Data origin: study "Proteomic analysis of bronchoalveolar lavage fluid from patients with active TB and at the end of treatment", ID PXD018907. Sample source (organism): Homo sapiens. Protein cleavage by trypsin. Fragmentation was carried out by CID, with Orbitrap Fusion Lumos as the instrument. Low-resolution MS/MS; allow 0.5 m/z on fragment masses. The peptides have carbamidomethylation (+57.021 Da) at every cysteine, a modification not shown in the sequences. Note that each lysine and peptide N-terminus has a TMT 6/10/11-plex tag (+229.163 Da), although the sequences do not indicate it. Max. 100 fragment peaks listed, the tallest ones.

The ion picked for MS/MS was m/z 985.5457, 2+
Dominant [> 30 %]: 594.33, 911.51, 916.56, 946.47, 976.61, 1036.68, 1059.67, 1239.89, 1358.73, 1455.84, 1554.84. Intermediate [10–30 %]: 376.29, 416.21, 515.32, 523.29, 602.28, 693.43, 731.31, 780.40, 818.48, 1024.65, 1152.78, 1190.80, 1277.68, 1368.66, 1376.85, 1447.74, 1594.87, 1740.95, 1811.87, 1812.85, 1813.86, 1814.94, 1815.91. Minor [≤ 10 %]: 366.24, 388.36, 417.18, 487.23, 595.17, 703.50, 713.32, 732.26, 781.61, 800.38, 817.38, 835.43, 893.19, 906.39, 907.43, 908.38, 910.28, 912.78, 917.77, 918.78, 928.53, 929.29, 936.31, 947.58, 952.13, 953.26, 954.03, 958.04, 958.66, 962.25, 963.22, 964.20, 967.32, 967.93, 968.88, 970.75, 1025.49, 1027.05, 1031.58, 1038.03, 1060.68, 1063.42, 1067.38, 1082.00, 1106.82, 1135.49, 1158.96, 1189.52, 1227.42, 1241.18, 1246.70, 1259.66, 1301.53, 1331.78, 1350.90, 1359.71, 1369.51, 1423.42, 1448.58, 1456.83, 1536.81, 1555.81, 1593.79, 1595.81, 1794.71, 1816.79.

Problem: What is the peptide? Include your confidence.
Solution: WVSESQIMSVAFK - 0.99

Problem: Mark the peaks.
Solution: y1 = 376.29, y2 = 523.29, y3 = 594.33, y4 = 693.43, y5 = 780.40, y6 = 911.51, y7 = 1024.65, y8 = 1152.78, y9 = 1239.89, y10 = 1368.66, y11 = 1455.84, y12 = 1554.84, b1 = 416.21, b2 = 515.32, b3 = 602.28, b4 = 731.31, b5 = 818.48, b6 = 946.47, b7 = 1059.67, b8 = 1190.80, b9 = 1277.68, b10 = 1376.85, b11 = 1447.74, b12 = 1594.87, y12-H2O = 1536.81, b4-H2O = 713.32, b5-H2O = 800.38, b6-H2O = 928.53, b9-H2O = 1259.66, b10-H2O = 1358.73, a1 = 388.36, a2 = 487.23, a4 = 703.50, a7 = 1031.58, precursor-H2O^2+ = 976.61, b1 iso1 = 417.18, y3 iso1 = 595.17, b4 iso1 = 732.26, b6 iso1 = 947.58, y7 iso1 = 1025.49, b7 iso1 = 1060.68, y10 iso1 = 1369.51, b11 iso1 = 1448.58, y11 iso1 = 1456.83, y12 iso1 = 1555.81, b12 iso1 = 1595.81

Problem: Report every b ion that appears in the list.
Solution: b1, b2, b3, b4, b5, b6, b7, b8, b9, b10, b11 and b12.